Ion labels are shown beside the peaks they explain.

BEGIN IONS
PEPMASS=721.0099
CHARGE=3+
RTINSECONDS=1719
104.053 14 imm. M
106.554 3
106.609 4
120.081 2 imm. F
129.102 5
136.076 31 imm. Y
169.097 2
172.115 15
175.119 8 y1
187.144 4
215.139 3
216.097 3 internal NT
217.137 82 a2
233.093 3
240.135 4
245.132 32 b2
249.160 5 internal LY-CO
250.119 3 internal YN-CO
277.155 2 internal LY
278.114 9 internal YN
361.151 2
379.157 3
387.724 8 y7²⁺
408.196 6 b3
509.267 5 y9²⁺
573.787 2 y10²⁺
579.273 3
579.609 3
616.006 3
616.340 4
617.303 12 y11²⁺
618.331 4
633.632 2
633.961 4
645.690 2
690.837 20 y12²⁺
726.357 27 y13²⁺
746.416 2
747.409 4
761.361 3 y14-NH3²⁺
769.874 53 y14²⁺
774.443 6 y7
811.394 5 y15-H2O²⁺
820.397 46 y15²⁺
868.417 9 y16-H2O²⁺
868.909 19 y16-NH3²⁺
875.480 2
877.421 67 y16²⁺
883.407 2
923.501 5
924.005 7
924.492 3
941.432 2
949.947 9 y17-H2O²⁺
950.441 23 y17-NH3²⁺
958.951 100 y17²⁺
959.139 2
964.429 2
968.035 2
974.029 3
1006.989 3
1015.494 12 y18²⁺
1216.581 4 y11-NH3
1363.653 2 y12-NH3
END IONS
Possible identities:
* MLYNTSAFSEQDRGALMAR, 99%
Monoisotopic mass: 2160.0092 Da
Precursor mass error: -0.6 ppm
Intensity explained: 85%
Backbone bonds with an ion: 12 of 18
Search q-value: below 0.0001
Protein: GreA/GreB family elongation factor (Amuc_0531, B2UNZ9)
Organism: Akkermansia muciniphila
Measured neutral mass: 2160.008 Da

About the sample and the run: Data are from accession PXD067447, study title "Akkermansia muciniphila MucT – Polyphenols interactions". The biological source of the sample is Akkermansia muciniphila ATCC BAA-835. The sample: strain: MucT (ATCC BAA-835); material: cells; medium: basal medium; treatment: vehicle control; time: 21 h. Proteins were digested with trypsin. Mass spectrometer: Orbitrap Exploris 480. Fragmentation method: HCD.